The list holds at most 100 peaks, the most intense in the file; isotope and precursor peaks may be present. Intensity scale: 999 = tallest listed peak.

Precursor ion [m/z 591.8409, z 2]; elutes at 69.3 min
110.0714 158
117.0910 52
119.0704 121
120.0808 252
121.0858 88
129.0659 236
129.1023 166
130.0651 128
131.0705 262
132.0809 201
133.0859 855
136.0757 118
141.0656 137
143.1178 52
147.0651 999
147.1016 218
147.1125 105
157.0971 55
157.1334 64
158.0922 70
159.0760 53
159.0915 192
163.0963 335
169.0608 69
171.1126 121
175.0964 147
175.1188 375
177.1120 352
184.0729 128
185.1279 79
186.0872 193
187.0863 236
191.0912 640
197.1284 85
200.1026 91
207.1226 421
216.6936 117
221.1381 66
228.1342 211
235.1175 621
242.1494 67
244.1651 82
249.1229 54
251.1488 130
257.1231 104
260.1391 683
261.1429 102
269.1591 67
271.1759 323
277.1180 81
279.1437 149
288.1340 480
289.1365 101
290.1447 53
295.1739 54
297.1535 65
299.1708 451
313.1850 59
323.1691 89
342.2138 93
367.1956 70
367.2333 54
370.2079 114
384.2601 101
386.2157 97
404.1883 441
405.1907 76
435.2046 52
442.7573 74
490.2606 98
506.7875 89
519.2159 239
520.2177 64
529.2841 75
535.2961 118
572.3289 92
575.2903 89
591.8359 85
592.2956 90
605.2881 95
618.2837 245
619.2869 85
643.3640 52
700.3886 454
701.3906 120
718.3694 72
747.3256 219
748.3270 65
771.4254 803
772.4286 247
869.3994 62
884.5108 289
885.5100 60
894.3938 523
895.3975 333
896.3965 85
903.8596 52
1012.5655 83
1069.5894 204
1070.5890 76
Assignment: IGGAIAGAHFIR
Reliability: 99%
Modifications: none
Matched intensity: 29%
Backbone bonds with an ion: 9 of 11
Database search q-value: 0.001
Stretches of unproven order: H9-I11
Ion assignments:
H immonium	110.07
F immonium	120.08
a2	143.12
y1-NH3	158.09
b2	171.11
y1	175.12
GGA internal	186.09
AGA internal	200.10
b3	228.13
GAI internal	242.15
y2-NH3	271.18
b4	299.17
GAIA internal	313.19
y7²⁺	386.22
y8²⁺	442.76
y10²⁺	506.79
y11²⁺	535.30
y4	572.33
precursor²⁺	591.84
y5	643.36
y6	700.39
y6 13C	701.39
y7	771.43
y7 13C	772.43
y8	884.51
y8 13C	885.51
y10	1012.57
y11	1069.59
y11 13C	1070.59

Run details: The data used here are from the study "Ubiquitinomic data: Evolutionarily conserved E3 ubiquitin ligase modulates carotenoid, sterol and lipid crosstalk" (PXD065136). Derived from Phaffia rhodozyma. The study asks how the E3 ubiquitin ligase PTR1 regulates carotenoid, sterol and lipid metabolism in the astaxanthin-producing yeast Xanthophyllomyces dendrorhous. Ubiquitinated peptides from wild-type strain CBS 6938 cells were compared with those from a PTR1-disrupted mutant. Recorded for this sample: strain: CBS 6938; material: cells; time: 12 h culture; extract: K-ε-GG ubiquitin remnant peptide enrichment. The proteins had been digested by trypsin. Fragmentation was carried out by HCD, with Q Exactive HF-X as the instrument.